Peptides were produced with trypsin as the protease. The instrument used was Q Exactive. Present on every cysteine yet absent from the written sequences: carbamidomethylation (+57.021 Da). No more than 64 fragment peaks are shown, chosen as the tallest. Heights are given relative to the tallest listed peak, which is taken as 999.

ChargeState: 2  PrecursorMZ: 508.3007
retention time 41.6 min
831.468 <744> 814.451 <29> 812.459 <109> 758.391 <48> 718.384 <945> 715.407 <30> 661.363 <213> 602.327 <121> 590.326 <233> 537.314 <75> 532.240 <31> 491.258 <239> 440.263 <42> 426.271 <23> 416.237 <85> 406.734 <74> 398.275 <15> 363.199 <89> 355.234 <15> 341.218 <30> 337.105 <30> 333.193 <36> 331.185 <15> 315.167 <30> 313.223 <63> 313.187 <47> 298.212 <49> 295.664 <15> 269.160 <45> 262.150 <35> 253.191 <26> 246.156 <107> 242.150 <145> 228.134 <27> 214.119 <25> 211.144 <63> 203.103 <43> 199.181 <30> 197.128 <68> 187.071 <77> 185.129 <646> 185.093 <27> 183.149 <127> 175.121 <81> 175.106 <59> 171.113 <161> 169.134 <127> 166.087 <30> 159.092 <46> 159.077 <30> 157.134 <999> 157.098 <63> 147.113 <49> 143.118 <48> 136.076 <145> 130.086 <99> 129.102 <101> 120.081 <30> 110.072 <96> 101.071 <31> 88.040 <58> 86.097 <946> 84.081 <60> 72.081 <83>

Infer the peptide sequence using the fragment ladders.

The neutral mass of the precursor (m/z 508.3007, 2+) is 1014.587 Da.

y series, C-terminal end first, starting from the mass of water plus a proton (19.018):
y1 175.121: +156.103 = R
y2 262.150: +87.029 = S
y3 363.199: +101.049 = T
y4 491.258: +128.059 = Q
y5 590.326: +99.068 = V
y6 661.363: +71.037 = A
y7 718.384: +57.021 = G
y8 831.468: +113.084 = L/I
What is left from the last y ion to MH+: 184.13 = possibly A + L/I

From a start of one proton (1.007), the b ions read from the N-terminal end:
b2 185.129: +184.122 = possibly A + L/I
b3 298.212: +113.083 = L/I
b4 355.234: +57.022 = G
b5 426.271: +71.037 = A

Together the steps give [184.122 Da]LGAVQTSR, with each open stretch written as its mass. Leu and Ile weigh the same, so both are written L.

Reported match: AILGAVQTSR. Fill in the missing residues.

- AI: calculated 184.121, observed 184.122
Peptide mass: 1014.582 Da (calculated).

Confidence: 90%
Annotated peaks: imm. V at 72.081, imm. L/I at 86.097, imm. Q at 101.071, internal-LG-28 at 143.118, a2 at 157.134, internal-LG at 171.113, y1 at 175.121, b2 at 185.129, internal-VQ at 228.134, internal-LGA at 242.150, y2 at 262.150, y5(2+) at 295.664, b3 at 298.212, y6(2+) at 331.185, internal-LGAV at 341.218, b4 at 355.234, y3 at 363.199, a5 at 398.275, y8(2+) at 416.237, b5 at 426.271, y4 at 491.258, y5 at 590.326, y6 at 661.363, y7 at 718.384, y8 at 831.468